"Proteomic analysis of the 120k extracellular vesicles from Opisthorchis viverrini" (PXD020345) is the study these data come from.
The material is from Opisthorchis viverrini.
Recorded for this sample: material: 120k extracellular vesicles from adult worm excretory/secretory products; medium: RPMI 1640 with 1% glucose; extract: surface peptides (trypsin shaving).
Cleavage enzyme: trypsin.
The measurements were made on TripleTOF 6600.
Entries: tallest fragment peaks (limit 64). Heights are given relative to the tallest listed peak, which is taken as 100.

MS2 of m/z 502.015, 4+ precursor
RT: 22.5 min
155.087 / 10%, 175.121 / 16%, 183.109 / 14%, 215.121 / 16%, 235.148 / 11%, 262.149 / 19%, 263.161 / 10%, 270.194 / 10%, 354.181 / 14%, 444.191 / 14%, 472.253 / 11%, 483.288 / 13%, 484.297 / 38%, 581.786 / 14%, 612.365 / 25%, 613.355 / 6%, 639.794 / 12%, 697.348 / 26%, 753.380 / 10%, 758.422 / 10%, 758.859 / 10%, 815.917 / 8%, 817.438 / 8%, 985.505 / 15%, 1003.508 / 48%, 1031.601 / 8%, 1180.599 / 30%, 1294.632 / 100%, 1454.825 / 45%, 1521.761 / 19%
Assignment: NKLQQVDIRYEENISR - 90%
PTMs: none | Theoretical neutral mass: 2004.0389 Da | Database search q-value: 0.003 | Order not shown by the fragments: N1-Q4, D7-N13
Ion assignments: y1 175.121, y2 262.149, y10 1294.632, y11^2 697.348, y12 1521.761, b4 484.297, b13^2 815.917, y4-17 472.253, y9-17^2 581.786, internal IR 270.194